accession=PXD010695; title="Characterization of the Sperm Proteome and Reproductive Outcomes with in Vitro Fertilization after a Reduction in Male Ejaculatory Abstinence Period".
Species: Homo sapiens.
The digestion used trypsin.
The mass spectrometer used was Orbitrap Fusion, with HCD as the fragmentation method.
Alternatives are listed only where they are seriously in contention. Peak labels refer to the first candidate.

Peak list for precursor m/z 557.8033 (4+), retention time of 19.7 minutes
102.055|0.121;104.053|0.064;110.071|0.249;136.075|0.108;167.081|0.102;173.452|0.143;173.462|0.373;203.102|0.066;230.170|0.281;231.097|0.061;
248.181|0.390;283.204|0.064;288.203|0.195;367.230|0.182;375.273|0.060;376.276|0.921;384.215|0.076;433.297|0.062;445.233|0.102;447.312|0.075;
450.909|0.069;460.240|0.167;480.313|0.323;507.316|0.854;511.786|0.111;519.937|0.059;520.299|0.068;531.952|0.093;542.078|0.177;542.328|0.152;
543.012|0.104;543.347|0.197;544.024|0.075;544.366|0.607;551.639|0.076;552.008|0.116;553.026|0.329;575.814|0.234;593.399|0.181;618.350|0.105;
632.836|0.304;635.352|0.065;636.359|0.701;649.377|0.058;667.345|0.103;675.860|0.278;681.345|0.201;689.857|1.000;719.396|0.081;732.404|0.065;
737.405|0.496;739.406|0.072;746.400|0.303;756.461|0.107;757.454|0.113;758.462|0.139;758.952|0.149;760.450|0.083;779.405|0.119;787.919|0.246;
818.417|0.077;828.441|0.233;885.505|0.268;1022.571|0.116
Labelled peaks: 376.276: y1 | 507.316: y2 | 636.359: y3 | 737.405: y4 | 367.230: b1 | 480.313: b2 | 593.399: b3 | 756.461: b4 | 885.505: b5 | 1022.571: b6 | 511.786: b6²⁺ | 575.814: b7²⁺ | 384.215: b7³⁺ | 632.836: b8²⁺ | 689.857: b9²⁺ | 460.240: b9³⁺ | 746.400: b10²⁺ | 618.350: y3-H2O | 719.396: y4-H2O | 681.345: b9-NH3²⁺ | 787.919: b11-H2O²⁺ | 203.102: internal TE-CO | 231.097: internal TE | 102.055: immonium E | 104.053: immonium M | 110.071: immonium H | 136.075: immonium Y | 230.170: whole tag
Plausible peptides:
1. [TMT6plex]-HLLYEHQNNLTEMK[TMT6plex] (99%)
Modified residues: a TMT 6/10/11-plex tag on the N-terminus and a TMT 6/10/11-plex tag on K14
Chemical formula: C93[13C]8H160N24[15N]2O28S
Precursor mass error: +0.7 ppm
Share of listed intensity explained: 60%
Bonds covered: 13 of 13
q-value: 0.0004
From protein: Dynein regulatory complex subunit 4 (GAS8, O95995)
Position in protein: 104-117
Species: Homo sapiens
Measured neutral mass: 2227.184 Da
Order taken from the database: none